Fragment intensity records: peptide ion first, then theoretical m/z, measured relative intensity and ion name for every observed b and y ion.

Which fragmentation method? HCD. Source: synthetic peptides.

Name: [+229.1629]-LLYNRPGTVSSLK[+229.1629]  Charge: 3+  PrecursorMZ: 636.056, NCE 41
343.254	999	b1
376.276	799	y1
445.276	150	b5^2
456.338	919	b2
489.360	330	y2
509.311	40	y8^2
572.837	30	b8^2
576.392	360	y3
587.361	30	y9^2
619.402	430	b3
644.383	30	y10^2
663.424	709	y4
665.888	40	b10^2
709.404	90	b11^2
725.914	100	y11^2
733.445	310	b4
762.492	220	y5
765.946	50	b12^2
782.456	140	y12^2
889.546	50	b5
920.561	100	y7
1017.614	400	y8

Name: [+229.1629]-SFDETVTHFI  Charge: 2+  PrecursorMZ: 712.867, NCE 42
132.102	30	y1
279.170	70	y2
317.202	160	b1
416.229	120	y3
464.271	120	b2
579.298	719	b3
708.340	669	b4
809.388	999	b5
908.456	400	b6
1009.504	220	b7

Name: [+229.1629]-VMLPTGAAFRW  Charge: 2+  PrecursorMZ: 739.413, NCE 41
205.097	40	y1
329.239	769	b1
361.198	60	y2
460.279	999	b2
508.267	40	y3
573.363	739	b3
579.304	30	y4
637.368	50	b10^2
650.341	40	y5
707.362	90	y6
771.464	70	b5
808.410	70	y7
828.485	260	b6
899.522	250	b7
905.463	519	y8
970.559	170	b8
1018.547	170	y9
1117.628	70	b9
1149.587	350	y10

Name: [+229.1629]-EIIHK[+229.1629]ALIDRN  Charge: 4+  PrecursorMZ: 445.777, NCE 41
289.162	140	y2
359.213	789	b1
360.571	60	b5^3
361.724	70	b4^2
384.250	40	b6^3
404.189	50	y3
472.297	999	b2
517.273	140	y4
529.830	100	y7^2
540.352	30	b5^2
585.381	719	b3
598.359	60	y8^2
630.357	90	y5
654.901	30	y9^2
701.394	180	y6
722.440	20	b4

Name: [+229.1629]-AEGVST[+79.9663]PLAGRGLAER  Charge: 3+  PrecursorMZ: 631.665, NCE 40
175.119	629	y1
301.207	200	b1
304.162	30	y2
351.206	20	y6^2
375.199	40	y3
379.717	60	y7^2
415.236	90	y8^2
430.250	160	b2
471.778	20	y9^2
487.271	350	b3
488.283	100	y4
520.304	999	y10^2
545.304	190	y5
586.340	380	b4
673.372	80	b5
758.427	20	y7
795.416	30	b14^2
829.464	60	y8

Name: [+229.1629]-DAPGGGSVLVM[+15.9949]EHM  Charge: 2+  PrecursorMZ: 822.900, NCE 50
287.117	190	y2
345.197	999	b1
416.234	589	b2
513.287	50	b3
570.308	120	b4
627.330	90	b5
684.351	240	b6
771.383	420	b7
870.452	150	b8
983.536	50	b9

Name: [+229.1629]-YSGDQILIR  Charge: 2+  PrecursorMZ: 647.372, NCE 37
175.119	779	y1
288.203	80	y2
393.234	210	b1
401.287	80	y3
480.266	100	b2
514.371	50	y4
537.287	80	b3
642.430	879	y5
652.314	829	b4
757.457	30	y6
780.373	999	b5
814.478	110	y7
893.457	609	b6
901.510	340	y8
1006.541	330	b7

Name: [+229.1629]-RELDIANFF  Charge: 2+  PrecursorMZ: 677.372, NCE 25
166.086	50	y1
313.155	220	y2
372.216	270	b4^2
386.271	10	b1
427.198	40	y3
428.758	90	b5^2
464.277	90	b6^2
498.235	20	y4
515.314	20	b2
521.298	599	b7^2
594.832	999	b8^2
611.319	80	y5
628.398	20	b3
743.425	220	b4
856.509	60	b5
927.546	130	b6
1041.589	250	b7
1188.657	40	b8

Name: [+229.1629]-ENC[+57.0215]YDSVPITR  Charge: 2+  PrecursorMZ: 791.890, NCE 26
175.119	260	y1
276.167	40	y2
359.213	200	b1
473.256	60	b2
486.303	270	y4
585.372	30	y5
633.286	70	b3
672.404	999	y6
787.431	60	y7
796.350	40	b4
911.377	919	b5
950.494	70	y8
998.409	190	b6
1097.477	529	b7
1110.525	60	y9
1194.530	10	b8
1224.568	210	y10
1307.614	60	b9
1408.662	80	b10

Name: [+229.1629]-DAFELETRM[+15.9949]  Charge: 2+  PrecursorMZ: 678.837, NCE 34
166.053	140	y1
322.154	10	y2
345.197	699	b1
416.234	370	b2
423.202	260	y3
471.223	20	y7^2
563.303	370	b3
596.314	310	b8^2
665.329	60	y5
692.345	999	b4
805.429	420	b5
934.472	509	b6
1012.477	30	y8
1035.520	120	b7

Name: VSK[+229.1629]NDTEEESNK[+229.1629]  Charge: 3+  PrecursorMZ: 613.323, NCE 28
376.276	340	y1
387.221	68	b5^2
418.222	91	y5^2
437.745	68	b6^2
490.319	613	y2
502.267	227	b7^2
544.366	91	b3
566.788	340	b8^2
577.351	999	y3
631.309	500	b9^2
674.825	159	b10^2
706.393	522	y4
773.435	159	b5
826.431	114	y10^2
835.436	431	y5
874.483	114	b6
964.478	159	y6
1003.526	159	b7

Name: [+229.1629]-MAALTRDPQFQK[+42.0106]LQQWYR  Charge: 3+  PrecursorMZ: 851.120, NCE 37
175.119	649	y1
361.211	270	b1
432.248	130	b2
437.263	150	b6^2
494.776	999	b7^2
503.285	250	b3
524.262	120	y3
607.332	130	b9^2
616.369	220	b4
717.417	140	b5
744.895	290	b11^2
829.948	350	b12^2
886.490	310	b13^2
950.519	350	b14^2
1014.549	290	b15^2
1096.074	270	y17^2
1189.120	220	b17^2
1191.627	180	y8
1338.695	260	y9
1563.807	370	y11